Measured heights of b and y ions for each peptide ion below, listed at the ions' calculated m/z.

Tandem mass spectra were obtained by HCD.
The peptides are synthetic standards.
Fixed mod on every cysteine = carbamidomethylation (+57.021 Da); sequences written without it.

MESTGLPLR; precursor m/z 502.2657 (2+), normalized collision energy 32
175.119 = 150 "y1"
261.090 = 350 "b2"
288.203 = 20 "y2"
348.122 = 50 "b3"
385.256 = 290 "y3"
498.340 = 60 "y4"
555.361 = 340 "y5"
656.409 = 230 "y6"
743.441 = 1000 "y7"
872.484 = 220 "y8"

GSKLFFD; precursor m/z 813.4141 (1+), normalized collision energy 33
273.156 = 370 "b3"
281.113 = 190 "y2"
386.240 = 1000 "b4"
533.308 = 480 "b5"
669.361 = 90 "y5"
680.377 = 180 "b6"

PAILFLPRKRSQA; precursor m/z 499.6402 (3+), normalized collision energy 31
169.097 = 290 "b2"
282.181 = 90 "b3"
395.265 = 20 "b4"
421.751 = 20 "y7^2"
478.293 = 30 "y8^2"
542.334 = 10 "b5"
551.828 = 240 "y9^2"
608.370 = 530 "y10^2"
664.912 = 1000 "y11^2"
700.430 = 1000 "y12^2"

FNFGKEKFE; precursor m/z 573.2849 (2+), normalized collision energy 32
148.060 = 240 "y1"
262.119 = 1000 "b2"
295.129 = 360 "y2"
340.684 = 10 "y5^2"
369.195 = 80 "y6^2"
409.187 = 90 "b3"
423.224 = 230 "y3"
426.224 = 40 "b7^2"
442.729 = 400 "y7^2"
466.208 = 30 "b4"
499.758 = 400 "b8^2"
552.266 = 210 "y4"
594.303 = 50 "b5"
680.361 = 110 "y5"
723.346 = 100 "b6"
737.383 = 730 "y6"
851.441 = 120 "b7"
884.451 = 540 "y7"
998.509 = 150 "b8"

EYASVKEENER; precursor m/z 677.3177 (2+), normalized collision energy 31
175.119 = 170 "y1"
293.113 = 280 "b2"
304.162 = 20 "y2"
364.150 = 120 "b3"
402.696 = 160 "y6^2"
418.204 = 130 "y3"
451.182 = 80 "b4"
495.746 = 260 "y8^2"
531.265 = 460 "y9^2"
547.247 = 260 "y4"
550.251 = 20 "b5"
612.796 = 270 "y10^2"
676.290 = 650 "y5"
804.385 = 1000 "y6"
807.388 = 30 "b7"
903.453 = 360 "y7"
936.431 = 10 "b8"
990.485 = 550 "y8"
1061.522 = 470 "y9"
1179.516 = 20 "b10"
1224.585 = 10 "y10"

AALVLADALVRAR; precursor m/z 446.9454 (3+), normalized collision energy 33
143.081 = 400 "b2"
175.119 = 171 "y1"
246.156 = 57 "y2"
256.166 = 514 "b3"
343.227 = 800 "y6^2"
355.234 = 57 "b4"
400.741 = 114 "y7^2"
402.257 = 29 "y3"
436.259 = 371 "y8^2"
492.801 = 1000 "y9^2"
501.326 = 57 "y4"
542.335 = 457 "y10^2"
598.877 = 114 "y11^2"
685.447 = 57 "y6"
800.474 = 29 "y7"
871.511 = 57 "y8"

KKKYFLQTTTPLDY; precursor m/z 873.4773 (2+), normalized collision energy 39
182.081 = 921 "y1"
257.197 = 1000 "b2"
297.108 = 953 "y2"
385.292 = 286 "b3"
410.192 = 238 "y3"
468.787 = 79 "b7^2"
507.245 = 984 "y4"
519.311 = 64 "b8^2"
548.355 = 175 "b4"
608.293 = 143 "y5"
695.424 = 286 "b5"
808.508 = 397 "b6"
936.567 = 206 "b7"
1037.614 = 111 "b8"
1138.662 = 79 "b9"
1239.710 = 127 "b10"

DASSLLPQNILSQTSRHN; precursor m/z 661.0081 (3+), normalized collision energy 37
133.061 = 165 "y1"
187.071 = 670 "b2"
270.120 = 113 "y2"
274.103 = 175 "b3"
361.135 = 82 "b4"
474.219 = 103 "b5"
513.253 = 82 "y4"
585.305 = 103 "y10^2"
614.300 = 175 "y5"
649.334 = 93 "y11^2"
697.860 = 1000 "y12^2"
742.359 = 124 "y6"
754.402 = 196 "y13^2"
829.391 = 680 "y7"
926.458 = 62 "b9"
942.475 = 660 "y8"
1055.559 = 134 "y9"
1169.602 = 237 "y10"
1297.661 = 41 "y11"
1394.714 = 124 "y12"

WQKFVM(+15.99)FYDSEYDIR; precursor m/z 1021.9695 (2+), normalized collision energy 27
175.119 = 150 "y1"
288.203 = 830 "y2"
315.145 = 510 "b2"
403.230 = 30 "y3"
443.240 = 150 "b3"
566.293 = 170 "y4"
590.309 = 370 "b4"
689.377 = 320 "b5"
695.336 = 30 "y5"
782.368 = 430 "y6"
836.412 = 110 "b6"
864.901 = 1000 "y13^2"
897.395 = 160 "y7"
928.930 = 140 "y14^2"
983.481 = 140 "b7"
1060.458 = 240 "y8"
1146.544 = 40 "b8"
1207.527 = 300 "y9"
1261.571 = 160 "b9"
1354.562 = 380 "y10"
1453.630 = 260 "y11"
1600.699 = 160 "y12"

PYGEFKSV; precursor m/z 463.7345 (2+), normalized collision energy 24
118.086 = 50 "y1"
205.118 = 360 "y2"
261.123 = 440 "b2"
318.145 = 60 "b3"
333.213 = 80 "y3"
361.679 = 60 "b6^2"
405.195 = 210 "b7^2"
415.208 = 30 "y7^2"
447.187 = 190 "b4"
480.282 = 160 "y4"
594.256 = 160 "b5"
609.324 = 40 "y5"
666.346 = 1000 "y6"
722.351 = 330 "b6"
809.383 = 30 "b7"
829.409 = 600 "y7"

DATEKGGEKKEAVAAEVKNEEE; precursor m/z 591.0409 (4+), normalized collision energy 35
148.060 = 1000 "y1"
187.071 = 290 "b2"
277.103 = 40 "y2"
288.119 = 140 "b3"
374.180 = 10 "y6^2"
417.162 = 60 "b4"
520.189 = 30 "y4"
522.770 = 60 "b10^2"
525.274 = 10 "y14^3"
538.937 = 30 "b16^3"
545.257 = 20 "b5"
587.291 = 80 "b11^2"
602.278 = 60 "b6"
622.810 = 210 "b12^2"
648.284 = 300 "y5"
652.673 = 50 "b19^3"
672.344 = 300 "b13^2"
695.687 = 70 "b20^3"
707.862 = 270 "b14^2"
723.360 = 20 "y13^2"
738.701 = 40 "b21^3"
743.381 = 250 "b15^2"
747.352 = 200 "y6"
749.376 = 40 "y21^3"
788.342 = 50 "b8"
807.902 = 300 "b16^2"
857.436 = 140 "b17^2"
876.395 = 80 "y7"
916.437 = 50 "b9"
921.484 = 20 "b18^2"
947.432 = 40 "y8"
1018.469 = 10 "y9"

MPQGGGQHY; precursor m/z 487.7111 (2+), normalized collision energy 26
182.081 = 30 "y1"
229.101 = 50 "b2"
319.140 = 60 "y2"
357.159 = 60 "b3"
373.664 = 80 "y7^2"
397.174 = 130 "b8^2"
414.181 = 40 "b4"
422.191 = 1000 "y8^2"
504.220 = 10 "y4"
561.242 = 40 "y5"
618.263 = 260 "y6"
656.282 = 60 "b7"
746.322 = 140 "y7"
793.341 = 20 "b8"
843.374 = 220 "y8"

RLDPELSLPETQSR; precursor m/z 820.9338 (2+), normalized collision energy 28
175.119 = 30 "y1"
270.192 = 20 "b2"
385.219 = 1000 "b3"
491.257 = 70 "y4"
611.315 = 30 "b5"
717.353 = 30 "y6"
724.399 = 20 "b6"
811.431 = 30 "b7"
917.469 = 10 "y8"
924.515 = 60 "b8"
1030.553 = 40 "y9"
1150.610 = 50 "b10"
1256.648 = 820 "y11"
1371.675 = 20 "y12"
1466.749 = 10 "b13"
1484.759 = 20 "y13"

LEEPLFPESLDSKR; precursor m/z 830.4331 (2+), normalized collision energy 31
175.119 = 40 "y1"
243.134 = 250 "b2"
372.177 = 80 "b3"
390.246 = 80 "y3"
466.246 = 90 "y8^2"
469.229 = 70 "b4"
505.273 = 20 "y4"
539.780 = 150 "y9^2"
582.313 = 60 "b5"
618.357 = 20 "y5"
644.848 = 350 "y11^2"
705.389 = 70 "y6"
709.370 = 50 "y12^2"
729.382 = 80 "b6"
834.432 = 30 "y7"
931.484 = 1000 "y8"
1078.553 = 230 "y9"
1191.637 = 50 "y10"
1288.690 = 200 "y11"
1417.732 = 30 "y12"